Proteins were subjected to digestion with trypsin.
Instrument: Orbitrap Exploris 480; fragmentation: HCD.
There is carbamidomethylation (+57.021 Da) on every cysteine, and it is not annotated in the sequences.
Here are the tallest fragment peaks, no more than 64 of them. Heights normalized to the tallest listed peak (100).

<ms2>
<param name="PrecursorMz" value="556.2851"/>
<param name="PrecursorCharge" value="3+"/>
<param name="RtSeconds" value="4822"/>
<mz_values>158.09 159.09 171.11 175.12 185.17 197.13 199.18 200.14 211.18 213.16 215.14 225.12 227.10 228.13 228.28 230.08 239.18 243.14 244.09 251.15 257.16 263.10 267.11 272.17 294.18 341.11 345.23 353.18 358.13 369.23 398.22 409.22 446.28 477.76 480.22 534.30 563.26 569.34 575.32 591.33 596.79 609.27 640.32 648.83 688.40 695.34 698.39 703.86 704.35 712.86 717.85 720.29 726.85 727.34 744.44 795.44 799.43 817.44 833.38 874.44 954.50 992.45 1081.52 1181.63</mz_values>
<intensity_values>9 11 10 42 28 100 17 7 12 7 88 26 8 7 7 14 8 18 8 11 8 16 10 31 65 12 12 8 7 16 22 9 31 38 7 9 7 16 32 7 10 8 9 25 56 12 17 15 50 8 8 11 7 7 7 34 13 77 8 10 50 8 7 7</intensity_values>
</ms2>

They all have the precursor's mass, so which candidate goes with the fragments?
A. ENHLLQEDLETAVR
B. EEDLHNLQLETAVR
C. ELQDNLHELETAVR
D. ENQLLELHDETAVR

ELQDNLHELETAVR, choice C. The matched b and y ions number 6 for A, 5 for B, 13 for C and 5 for D.

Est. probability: 0.99
Annotation: [(158.09, "y_1-NH3"), (175.12, "y_1"), (200.14, "int NL-CO"), (215.14, "a_2"), (225.12, "b_2-H2O"), (228.13, "int NL"), (230.08, "int DN"), (243.14, "b_2"), (244.09, "int QD"), (251.15, "int LH"), (257.16, "y_2-NH3"), (267.11, "int HE"), (345.23, "y_3"), (353.18, "b_3-H2O"), (446.28, "y_4"), (477.76, "y_8^2+"), (480.22, "int DNLH"), (534.30, "y_9^2+"), (575.32, "y_5"), (640.32, "y_11-NH3^2+"), (648.83, "y_11^2+"), (688.40, "y_6"), (695.34, "b_6-H2O"), (703.86, "y_12-H2O^2+"), (704.35, "y_12-NH3^2+"), (712.86, "y_12^2+"), (799.43, "y_7-H2O"), (817.44, "y_7"), (833.38, "b_7-NH3"), (954.50, "y_8"), (1181.63, "y_10")]
Probable co-eluting peptide: LGFPESLPPR, 2+, precursor 556.81. Ions: b_2 171.11, y_2 272.17, y_3 369.23, y_5 569.34, y_6 698.39, y_7 795.44